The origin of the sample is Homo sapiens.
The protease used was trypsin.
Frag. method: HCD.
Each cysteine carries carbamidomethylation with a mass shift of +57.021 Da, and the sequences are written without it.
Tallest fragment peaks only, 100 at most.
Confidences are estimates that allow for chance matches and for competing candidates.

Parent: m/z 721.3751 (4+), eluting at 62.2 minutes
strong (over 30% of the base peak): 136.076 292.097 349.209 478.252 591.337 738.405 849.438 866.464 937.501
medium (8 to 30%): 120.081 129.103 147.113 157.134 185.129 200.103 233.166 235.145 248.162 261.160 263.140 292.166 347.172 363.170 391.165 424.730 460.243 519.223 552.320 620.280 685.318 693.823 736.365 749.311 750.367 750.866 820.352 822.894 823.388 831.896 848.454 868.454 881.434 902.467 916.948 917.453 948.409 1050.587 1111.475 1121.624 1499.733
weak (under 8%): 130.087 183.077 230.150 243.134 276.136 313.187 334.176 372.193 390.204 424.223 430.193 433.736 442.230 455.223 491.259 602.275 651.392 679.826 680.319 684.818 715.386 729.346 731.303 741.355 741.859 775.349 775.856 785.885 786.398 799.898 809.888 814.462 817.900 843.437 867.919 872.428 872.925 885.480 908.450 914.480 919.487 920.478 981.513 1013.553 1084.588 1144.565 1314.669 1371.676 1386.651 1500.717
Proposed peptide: SGM[+15.9949]VQTEAQYKFIYVAIAQFIETTK (confidence 0.99)
Modifications: oxidation on M3; Elemental formula: C132H204N30O40S; Monoisotopic mass: 2881.4572 Da; Precursor error: +4.9 ppm; Explained intensity: 86%; Bonds covered: 20 of 24; Source protein: Tyrosine-protein phosphatase non-receptor type 6 (PTPN6, P29350); Location: 496-520; Precursor neutral mass: 2881.471 Da; Order not shown by the fragments: S1-M3, T6-E7, K11-F12
Fragment ions:
y6	738.41
y8	937.50
y7	866.46
y5	591.34
y4	478.25
y7-NH3	849.44
Imm-Y	136.08
y3	349.21
b3	292.10
b14++	831.90
Imm-F	120.08
internal AQ	200.10
y1-H2O	129.10
b12++	693.82
y9	1050.59
b13++ isotope	750.87
b13++	750.37
b4	391.17
y7-H2O++	424.73
y10	1121.62
b5	519.22
y4-H2O	460.24
b16++ isotope	917.45
y2	248.16
internal AI-CO	157.13
b10	1111.48
b15++	881.43
y7-H2O	848.45
internal AI	185.13
y1	147.11
internal FI-CO	233.17
b16++	916.95
b14-NH3++	823.39
b9	948.41
internal FI	261.16
internal YKFI	552.32
internal YK	292.17
b7-CH4SO	685.32
b8	820.35
internal YV-CO	235.15
b7	749.31
a4	363.17
internal AQF	347.17
internal YV	263.14
b14-H2O++	822.89
b13	1499.73
y8-NH3	920.48
internal YVA	334.18
internal IAQ	313.19
b7-H2O	731.30
internal FIY	424.22
b12	1386.65
b15-NH3++	872.93
b12-H2O++	684.82
internal AQYK	491.26
internal QF	276.14
b13-NH3++	741.86
internal IE	243.13
b15-H2O++	872.43
y8-H2O	919.49
y1-NH3	130.09
internal FIE-H2O	372.19
b13-H2O++	741.36
internal QTEA	430.19
internal FIE	390.20
b5-CH4SO	455.22
y7++	433.74
y2-H2O	230.15